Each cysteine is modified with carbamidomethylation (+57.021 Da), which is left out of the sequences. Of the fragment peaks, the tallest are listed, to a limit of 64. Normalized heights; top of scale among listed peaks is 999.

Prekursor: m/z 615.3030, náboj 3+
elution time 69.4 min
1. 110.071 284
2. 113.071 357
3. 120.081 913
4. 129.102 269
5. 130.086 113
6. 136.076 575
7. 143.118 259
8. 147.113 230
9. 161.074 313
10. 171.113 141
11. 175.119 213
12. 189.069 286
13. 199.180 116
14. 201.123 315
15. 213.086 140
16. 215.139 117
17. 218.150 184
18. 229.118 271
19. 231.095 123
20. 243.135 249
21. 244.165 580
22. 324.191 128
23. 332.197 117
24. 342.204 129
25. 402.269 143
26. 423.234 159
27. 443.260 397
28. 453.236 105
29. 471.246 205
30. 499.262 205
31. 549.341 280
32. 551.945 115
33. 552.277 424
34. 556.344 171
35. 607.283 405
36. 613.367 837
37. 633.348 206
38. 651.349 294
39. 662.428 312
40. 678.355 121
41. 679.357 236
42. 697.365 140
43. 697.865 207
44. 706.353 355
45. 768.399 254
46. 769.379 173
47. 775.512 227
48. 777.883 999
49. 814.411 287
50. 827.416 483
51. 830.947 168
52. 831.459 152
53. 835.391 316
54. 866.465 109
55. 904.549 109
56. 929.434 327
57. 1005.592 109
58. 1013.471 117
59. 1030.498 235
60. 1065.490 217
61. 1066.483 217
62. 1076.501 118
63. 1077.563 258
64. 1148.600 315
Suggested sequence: [Carbamyl]-GRELPTAFDYVEFTR
How sure: 0.55
Fragment ions: 120.08 imm(F); 136.08 imm(Y); 175.12 y1; 423.23 y3; 499.26 b4; 552.28 y4; 651.35 y5; 679.36 b6-H2O; 697.37 b6; 768.40 b7; 814.41 y6; 835.39 b14++; 929.43 y7; 1013.47 b9-NH3; 1030.50 b9; 1076.50 y8

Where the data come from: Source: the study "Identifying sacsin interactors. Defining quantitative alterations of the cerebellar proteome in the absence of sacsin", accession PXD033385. Species listed for the study: Homo sapiens and Mus musculus. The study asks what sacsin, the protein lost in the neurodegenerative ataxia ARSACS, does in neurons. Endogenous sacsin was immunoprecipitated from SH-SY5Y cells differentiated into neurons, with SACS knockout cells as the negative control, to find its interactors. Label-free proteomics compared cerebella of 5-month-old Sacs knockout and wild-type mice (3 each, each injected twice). Enzyme: trypsin. Fragmentation by HCD.